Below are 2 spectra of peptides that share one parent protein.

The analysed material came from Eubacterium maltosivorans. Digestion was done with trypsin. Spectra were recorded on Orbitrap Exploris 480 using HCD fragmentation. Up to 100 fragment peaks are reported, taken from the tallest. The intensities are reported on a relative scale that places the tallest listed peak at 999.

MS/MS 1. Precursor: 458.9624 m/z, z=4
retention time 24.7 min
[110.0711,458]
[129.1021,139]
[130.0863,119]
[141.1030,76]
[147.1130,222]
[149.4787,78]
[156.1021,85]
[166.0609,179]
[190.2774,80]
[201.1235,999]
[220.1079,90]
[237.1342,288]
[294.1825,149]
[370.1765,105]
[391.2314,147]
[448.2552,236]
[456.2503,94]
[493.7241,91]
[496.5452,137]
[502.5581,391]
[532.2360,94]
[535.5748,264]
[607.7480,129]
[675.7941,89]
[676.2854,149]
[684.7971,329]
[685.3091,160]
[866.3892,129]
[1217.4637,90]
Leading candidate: DIVHAMYHSSEDGPFK - 99%
Peak labels:
147.11,y1
294.18,y2
391.23,y3
448.26,y4
866.39,y8
684.80,y12²⁺
502.56,y13³⁺
535.57,y14³⁺
129.10,y1-H2O
130.09,y1-NH3
675.79,y12-H2O²⁺
676.29,y12-NH3²⁺
201.12,a2
237.13,int. VH
110.07,H immonium

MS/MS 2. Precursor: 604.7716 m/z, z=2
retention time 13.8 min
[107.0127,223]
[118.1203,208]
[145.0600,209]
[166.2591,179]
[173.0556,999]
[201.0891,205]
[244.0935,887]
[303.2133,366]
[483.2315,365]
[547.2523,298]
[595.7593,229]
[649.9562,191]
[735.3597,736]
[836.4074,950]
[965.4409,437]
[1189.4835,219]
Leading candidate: DGAETMWDRK - 99%
Peak labels:
303.21,y2
735.36,y5
836.41,y6
965.44,y7
483.23,y7²⁺
547.25,y9²⁺
173.06,b2
244.09,b3
145.06,a2
595.76,precursor-H2O²⁺

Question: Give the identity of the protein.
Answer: Carbon monoxide dehydrogenase (cooS, A0A4P9CC47).

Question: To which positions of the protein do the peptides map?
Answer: DGAETMWDRK (22-31), DIVHAMYHSSEDGPFK (99-114).

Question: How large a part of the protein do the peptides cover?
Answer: 26 of 631 residues; coverage 4%.